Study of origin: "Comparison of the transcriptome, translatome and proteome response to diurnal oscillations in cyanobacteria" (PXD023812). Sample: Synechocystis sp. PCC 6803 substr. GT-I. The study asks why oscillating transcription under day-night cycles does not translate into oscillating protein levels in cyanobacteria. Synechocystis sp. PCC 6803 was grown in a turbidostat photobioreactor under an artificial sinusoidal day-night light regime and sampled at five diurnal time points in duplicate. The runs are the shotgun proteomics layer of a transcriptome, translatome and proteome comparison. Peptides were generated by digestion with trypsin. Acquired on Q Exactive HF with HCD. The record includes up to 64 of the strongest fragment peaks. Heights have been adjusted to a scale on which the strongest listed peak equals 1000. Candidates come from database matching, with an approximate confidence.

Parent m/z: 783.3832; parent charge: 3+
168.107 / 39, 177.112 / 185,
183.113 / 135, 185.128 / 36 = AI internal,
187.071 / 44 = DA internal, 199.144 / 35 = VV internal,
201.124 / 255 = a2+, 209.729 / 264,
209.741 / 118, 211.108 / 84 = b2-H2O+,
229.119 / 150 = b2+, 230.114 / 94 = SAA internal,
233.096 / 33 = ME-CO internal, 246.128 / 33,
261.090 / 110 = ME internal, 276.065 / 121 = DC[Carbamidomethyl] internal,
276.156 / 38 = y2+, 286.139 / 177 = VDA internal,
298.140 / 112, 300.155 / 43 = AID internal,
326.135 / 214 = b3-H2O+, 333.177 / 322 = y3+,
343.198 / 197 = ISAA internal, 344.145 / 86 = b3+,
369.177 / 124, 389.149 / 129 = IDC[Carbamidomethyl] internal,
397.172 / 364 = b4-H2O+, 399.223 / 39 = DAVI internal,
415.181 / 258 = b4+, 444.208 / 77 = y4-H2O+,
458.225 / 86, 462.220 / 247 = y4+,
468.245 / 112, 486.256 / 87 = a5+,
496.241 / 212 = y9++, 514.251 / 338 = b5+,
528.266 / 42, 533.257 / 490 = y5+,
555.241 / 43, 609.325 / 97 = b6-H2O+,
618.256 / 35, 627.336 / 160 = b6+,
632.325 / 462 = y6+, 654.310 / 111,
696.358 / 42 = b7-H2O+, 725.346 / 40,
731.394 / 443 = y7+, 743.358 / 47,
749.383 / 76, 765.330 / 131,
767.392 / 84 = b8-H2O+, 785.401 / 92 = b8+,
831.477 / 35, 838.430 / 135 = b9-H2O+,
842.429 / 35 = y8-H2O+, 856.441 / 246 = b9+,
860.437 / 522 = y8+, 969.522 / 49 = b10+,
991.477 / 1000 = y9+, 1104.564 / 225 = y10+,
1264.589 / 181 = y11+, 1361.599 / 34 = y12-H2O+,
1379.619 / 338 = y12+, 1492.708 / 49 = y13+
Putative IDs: {"EVDAVISAAIDC[Carbamidomethyl]IMEVVAEGEK": "secure"}
Molecular formula: C99H166N24O37S2 | Calculated mass: 2347.1287 Da | Precursor mass error: -0.4 ppm | Matched intensity: 83% | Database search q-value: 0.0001 | Protein match: DNA-binding protein HU (hup, P73418) | Protein positions: 26-47 | Protein's organism: Synechocystis sp.